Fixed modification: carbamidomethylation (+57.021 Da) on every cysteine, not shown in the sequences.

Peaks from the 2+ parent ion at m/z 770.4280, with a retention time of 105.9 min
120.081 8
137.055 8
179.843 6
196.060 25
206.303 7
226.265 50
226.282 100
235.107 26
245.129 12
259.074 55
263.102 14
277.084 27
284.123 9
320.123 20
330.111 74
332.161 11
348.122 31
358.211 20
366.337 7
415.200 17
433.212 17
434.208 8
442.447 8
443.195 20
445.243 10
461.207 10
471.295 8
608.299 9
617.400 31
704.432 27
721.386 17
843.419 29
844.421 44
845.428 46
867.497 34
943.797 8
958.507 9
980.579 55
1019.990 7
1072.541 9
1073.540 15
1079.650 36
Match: EM[+15.9949]ALVLYSPFLIK
Probability: 99%
Alternative assignments: nothing close
Mods: oxidation on M2
Precursor error: -0.3 ppm
Intensity explained: 52%
Observed mass: 1538.841 Da
Fragment annotation: 617.400 (y_5), 704.432 (y_6), 867.497 (y_7), 980.579 (y_8), 1079.650 (y_9), 277.084 (b_2), 348.122 (b_3), 461.207 (b_4), 259.074 (b_2-H2O), 284.123 (b_3-CH4SO), 330.111 (b_3-H2O), 443.195 (b_4-H2O), 320.123 (a_3), 433.212 (a_4), 245.129 (int. PF), 332.161 (int. M[+15.9949]AL), 358.211 (int. PFL), 445.243 (int. SPFL), 471.295 (int. PFLI), 120.081 (immonium F)

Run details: The study covers Synechocystis sp. PCC 6803 and Chlamydomonas reinhardtii. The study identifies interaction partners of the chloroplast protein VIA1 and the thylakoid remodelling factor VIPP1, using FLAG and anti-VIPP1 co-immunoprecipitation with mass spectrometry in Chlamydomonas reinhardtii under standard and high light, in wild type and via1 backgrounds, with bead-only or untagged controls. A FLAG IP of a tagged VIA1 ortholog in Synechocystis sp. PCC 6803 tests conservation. Sample conditions: extract: co-immunoprecipitation eluate, in-gel trypsin digest. The sample was digested using trypsin. Fragmentation used: HCD.